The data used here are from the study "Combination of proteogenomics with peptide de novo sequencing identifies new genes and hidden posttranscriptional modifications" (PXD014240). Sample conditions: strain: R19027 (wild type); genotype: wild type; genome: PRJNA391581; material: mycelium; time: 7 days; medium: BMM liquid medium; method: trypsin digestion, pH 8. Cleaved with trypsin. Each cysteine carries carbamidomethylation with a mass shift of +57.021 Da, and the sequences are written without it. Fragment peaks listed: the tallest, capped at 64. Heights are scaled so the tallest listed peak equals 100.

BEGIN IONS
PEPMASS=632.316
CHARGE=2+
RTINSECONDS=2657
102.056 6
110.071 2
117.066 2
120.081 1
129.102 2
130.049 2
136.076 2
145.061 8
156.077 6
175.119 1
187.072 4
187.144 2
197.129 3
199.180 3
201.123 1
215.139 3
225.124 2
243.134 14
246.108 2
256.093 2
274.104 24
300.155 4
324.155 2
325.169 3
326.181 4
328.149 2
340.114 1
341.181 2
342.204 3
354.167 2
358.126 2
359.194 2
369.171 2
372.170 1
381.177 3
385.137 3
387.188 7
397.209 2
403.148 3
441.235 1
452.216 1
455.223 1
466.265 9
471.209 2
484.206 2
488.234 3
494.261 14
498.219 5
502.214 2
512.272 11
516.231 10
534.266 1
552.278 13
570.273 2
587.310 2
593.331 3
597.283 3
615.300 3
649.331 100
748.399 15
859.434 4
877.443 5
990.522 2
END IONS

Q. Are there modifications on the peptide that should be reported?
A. The answer is no.

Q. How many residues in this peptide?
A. 12 residues.

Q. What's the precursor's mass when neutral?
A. Applying (m/z − 1.00728) × 2 yields 1262.617 Da.

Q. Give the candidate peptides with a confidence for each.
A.
- SGELEVPPEGIH: 0.99

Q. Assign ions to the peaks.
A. {"Imm-E": 102.06, "Imm-H": 110.07, "a2": 117.07, "b2": 145.06, "y1": 156.08, "internal-GE": 187.07, "internal-VP": 197.13, "internal-EL-28": 215.14, "internal-EL-18": 225.12, "internal-EL": 243.13, "a3": 246.11, "b3-18": 256.09, "b3": 274.10, "internal-GEL": 300.16, "internal-PPE": 324.16, "y6(2+)": 325.17, "y3": 326.18, "internal-LEV": 342.20, "a4": 359.19, "internal-PPEG": 381.18, "b4": 387.19, "internal-PEGI": 397.21, "y4": 455.22, "a5": 488.23, "internal-PPEGI": 494.26, "b5-18": 498.22, "b5": 516.23, "y5-18": 534.27, "y5": 552.28, "b6-18": 597.28, "b6": 615.30, "y6": 649.33, "y7": 748.40, "y8-18": 859.43, "y8": 877.44, "y9": 990.52}